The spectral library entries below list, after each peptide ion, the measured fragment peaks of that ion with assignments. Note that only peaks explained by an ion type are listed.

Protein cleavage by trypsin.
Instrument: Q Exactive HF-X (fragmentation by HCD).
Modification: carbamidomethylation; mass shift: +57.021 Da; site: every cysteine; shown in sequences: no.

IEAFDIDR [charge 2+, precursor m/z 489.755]
[865.416,382](y7) [736.372,1000](y6) [665.334,251](y5) [518.264,178](y4) [403.236,212](y3)
[243.137,510](b2) [215.142,801](a2) [175.123,251](y1) [120.083,878](imm(F))
How sure: 0.99

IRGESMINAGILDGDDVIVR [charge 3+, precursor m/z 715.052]
[1171.646,194](y11) [1142.613,282](b11) [1114.620,226](y10) [1029.528,892](b10) [1001.538,1000](y9)
[901.467,185](b8) [888.454,981](y8) [787.424,235](b7) [773.425,630](y7) [674.338,239](b6)
[515.266,166](b10++) [486.757,193](b9++) [486.348,199](y4) [451.238,161](b8++) [242.153,330](AGI internal)
[175.121,334](y1)
How sure: 0.99